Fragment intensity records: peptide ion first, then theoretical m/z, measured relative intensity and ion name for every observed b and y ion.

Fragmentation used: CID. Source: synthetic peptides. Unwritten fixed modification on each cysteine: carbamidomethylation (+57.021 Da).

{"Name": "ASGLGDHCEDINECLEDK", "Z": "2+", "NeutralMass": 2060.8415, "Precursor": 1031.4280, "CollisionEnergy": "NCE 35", "productMz": [386.203,391.182,464.185,501.230,504.266,568.250,578.240,635.262,638.289,664.297,699.783,712.787,779.798,781.317,793.340,798.320,836.341,838.830,867.341,900.862,907.383,923.883,927.362,952.393,958.375,995.909,1020.467,1042.389,1135.494,1155.474,1264.536,1269.516,1398.559,1424.567,1558.590,1561.626,1671.674,1676.653,1733.674,1800.716,1915.743], "rel_int": [2,13,2,11,16,4,4,7,40,47,7,4,4,51,24,22,9,16,49,9,62,18,33,100,44,22,84,49,47,62,31,27,42,47,18,31,13,4,9,22,13], "ann": ["b5","y3","b9(2+)","b6","y4","y9(2+)","b11(2+)","b12(2+)","b7","y5","b13(2+)","y11(2+)","b14(2+)","y12(2+)","y6","b8","b15(2+)","y13(2+)","y14(2+)","b16(2+)","y7","y15(2+)","b9","y16(2+)","b17(2+)","y17(2+)","y8","b10","y9","b11","y10","b12","b13","y11","b14","y12","b15","y13","y14","b16","b17"]}

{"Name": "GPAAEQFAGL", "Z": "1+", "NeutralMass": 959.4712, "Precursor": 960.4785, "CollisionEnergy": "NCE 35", "productMz": [297.156,426.198,535.287,554.257,664.330,701.325,735.367,772.362,806.404,829.384,903.457], "rel_int": [1,10,8,20,4,46,4,100,3,58,4], "ann": ["b4","b5","y5","b6","y6","b7","y7","b8","y8","b9","y9"]}

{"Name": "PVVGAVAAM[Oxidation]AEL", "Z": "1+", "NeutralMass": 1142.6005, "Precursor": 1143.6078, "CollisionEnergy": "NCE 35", "productMz": [353.218,424.255,479.217,523.324,550.254,594.361,621.291,665.398,720.360,791.397,812.433,848.418,883.471,947.487,1012.513], "rel_int": [2,9,1,17,2,19,4,24,6,2,31,7,55,10,100], "ann": ["b4","b5","y4","b6","y5","b7","y6","b8","y7","y8","b9","y9","b10","y10","b11"]}

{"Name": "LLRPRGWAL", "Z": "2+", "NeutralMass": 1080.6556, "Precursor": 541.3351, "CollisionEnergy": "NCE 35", "productMz": [203.139,227.175,318.719,347.230,383.277,428.251,440.269,475.788,484.793,636.430,699.394,950.568], "rel_int": [2,2,4,2,7,4,5,14,100,2,20,1], "ann": ["y2","b2","b5(2+)","b6(2+)","b3","y7(2+)","b7(2+)","b8(2+)","y8(2+)","b5","y6","b8"]}

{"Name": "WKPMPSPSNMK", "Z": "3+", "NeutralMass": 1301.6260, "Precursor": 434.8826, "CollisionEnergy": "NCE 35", "productMz": [147.113,158.094,240.118,272.141,288.644,315.182,320.667,364.183,380.687,392.196,412.234,479.228,494.733,543.275,558.781,576.281,578.768,663.313,727.360,760.366], "rel_int": [2,2,9,4,43,13,11,100,26,2,4,9,7,22,9,89,13,9,13,7], "ann": ["y1","b2(2+)","y4(2+)","b4(2+)","y5(2+)","b2","b5(2+)","b6(2+)","y7(2+)","y3","b3","y4","y9(2+)","b4","y10(2+)","y5","b10(2+)","y6","b6","y7"]}

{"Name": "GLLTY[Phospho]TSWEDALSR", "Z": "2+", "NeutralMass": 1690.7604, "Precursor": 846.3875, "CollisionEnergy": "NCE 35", "productMz": [262.151,284.197,375.235,385.245,446.272,482.230,532.754,561.299,628.274,654.269,690.342,704.793,729.322,761.335,816.354,817.877,876.421,963.453,1002.433,1064.501,1131.476,1246.503,1307.530,1317.540,1408.578,1430.624,1517.656], "rel_int": [13,4,14,9,20,1,2,46,16,5,56,67,21,90,21,26,60,60,16,100,18,33,35,17,34,24,7], "ann": ["y2","b3","y3","b4","y4","y8(2+)","y9(2+)","y5","b5","y10(2+)","y6","y11(2+)","b6","y12(2+)","b7","y13(2+)","y7","y8","b8","y9","b9","b10","y10","b11","y11","b12","b13"]}

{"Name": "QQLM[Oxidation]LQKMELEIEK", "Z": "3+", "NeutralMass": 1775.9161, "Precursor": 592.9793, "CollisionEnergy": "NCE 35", "productMz": [276.155,389.239,446.228,510.276,518.282,573.786,574.305,630.328,631.366,704.365,760.409,815.913,891.449], "rel_int": [5,29,24,76,24,5,38,52,90,57,100,5,33], "ann": ["y2","y3","y7(2+)","y8(2+)","y4","b9(2+)","y9(2+)","b5","y5","y11(2+)","y6","b13(2+)","y7"]}

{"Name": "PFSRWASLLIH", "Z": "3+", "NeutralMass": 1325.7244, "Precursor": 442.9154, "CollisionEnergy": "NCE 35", "productMz": [156.077,244.634,245.128,269.161,291.684,327.203,332.160,337.674,373.193,382.245,416.709,420.242,473.251,488.262,495.329,498.293,529.793,541.809,582.361,586.335,615.343,653.398,674.341,745.378,832.410,945.494,1058.578], "rel_int": [22,2,7,5,2,2,1,5,12,7,8,31,14,3,4,5,23,99,10,7,100,2,2,2,1,5,10], "ann": ["y1","b4(2+)","b2","y2","y5(2+)","y6(2+)","b3","b5(2+)","b6(2+)","y3","b7(2+)","y7(2+)","b8(2+)","b4","y4","y8(2+)","b9(2+)","y9(2+)","y5","b10(2+)","y10(2+)","y6","b5","b6","b7","b8","b9"]}

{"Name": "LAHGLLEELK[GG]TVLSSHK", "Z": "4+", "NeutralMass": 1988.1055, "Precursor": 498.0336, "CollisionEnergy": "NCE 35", "productMz": [147.113,185.128,186.106,229.622,246.650,284.172,286.164,303.192,322.187,335.698,338.529,367.713,371.204,376.224,379.209,386.222,406.900,419.238,432.235,440.582,458.236,462.253,473.605,488.777,492.293,507.291,511.300,537.642,540.310,556.649,563.833,569.321,571.320,602.335,605.377,609.846,615.007,626.014,628.354,660.370,670.388,692.875,709.904,734.420,749.417,766.446,771.436,863.462,976.546], "rel_int": [1,6,1,7,2,3,19,5,5,3,1,13,12,9,6,5,7,15,15,14,85,10,12,53,23,16,3,6,4,10,44,2,46,100,28,15,9,39,89,13,7,59,33,16,7,4,7,11,5], "ann": ["y1","b2","y3(2+)","y4(2+)","b5(2+)","y2","y5(2+)","b6(2+)","b3","y6(2+)","y8(3+)","b7(2+)","y3","y9(3+)","b4","y7(2+)","b10(3+)","y10(3+)","b8(2+)","b11(3+)","y4","y11(3+)","b12(3+)","b9(2+)","b5","y8(2+)","b13(3+)","y13(3+)","b14(3+)","y14(3+)","y9(2+)","b15(3+)","y5","y15(3+)","b6","b10(2+)","b16(3+)","y16(3+)","y10(2+)","b11(2+)","y6","y11(2+)","b12(2+)","b7","y12(2+)","b13(2+)","y7","b8","b9"]}

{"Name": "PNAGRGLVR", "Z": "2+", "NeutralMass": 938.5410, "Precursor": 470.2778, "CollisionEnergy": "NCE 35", "productMz": [175.119,212.103,274.187,283.140,300.701,329.211,333.688,340.162,364.730,383.222,387.271,421.751,444.293,496.263,553.284,657.415,666.368,728.453,765.437], "rel_int": [65,27,8,12,2,27,5,5,32,8,5,22,55,12,2,8,15,2,100], "ann": ["y1","b2","y2","b3","y5(2+)","y6(2+)","b7(2+)","b4","y7(2+)","b8(2+)","y3","y8(2+)","y4","b5","b6","y6","b7","y7","b8"]}